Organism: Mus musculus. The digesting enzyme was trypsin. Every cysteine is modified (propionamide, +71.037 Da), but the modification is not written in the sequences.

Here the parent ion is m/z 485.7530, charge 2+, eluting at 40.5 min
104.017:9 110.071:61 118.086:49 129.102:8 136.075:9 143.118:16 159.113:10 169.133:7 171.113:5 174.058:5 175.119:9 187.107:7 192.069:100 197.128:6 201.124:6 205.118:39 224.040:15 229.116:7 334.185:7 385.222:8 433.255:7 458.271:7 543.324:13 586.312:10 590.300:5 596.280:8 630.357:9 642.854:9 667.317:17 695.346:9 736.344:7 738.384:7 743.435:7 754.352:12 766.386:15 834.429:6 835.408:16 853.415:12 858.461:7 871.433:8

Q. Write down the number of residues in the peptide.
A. A total of 9 residues.

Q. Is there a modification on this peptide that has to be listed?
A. No, there is none to report.

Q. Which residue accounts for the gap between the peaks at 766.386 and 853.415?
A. Subtraction gives 87.029, which matches the residue mass of serine (S) (87.032).

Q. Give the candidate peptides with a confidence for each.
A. VPVHFDASV
Confidence: firm

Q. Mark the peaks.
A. 110.07 immonium H | 118.09 y1 | 169.13 a2 | 187.11 y2-H2O | 197.13 b2 | 205.12 y2 | 334.19 internal PVH | 433.26 b4 | 596.28 internal PVHFD | 667.32 internal PVHFDA | 695.35 b6 | 766.39 b7 | 835.41 b8-H2O | 853.42 b8 | 871.43 y8

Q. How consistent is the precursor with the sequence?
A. We calculate m/z 485.7533, so the error is -0.5 ppm.

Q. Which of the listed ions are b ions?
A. b2, b4, b6, b7 and b8.

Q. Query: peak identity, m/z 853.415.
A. That peak, m/z 853.415, is b8: the first 8 residues (VPVHFDAS), charge 1+.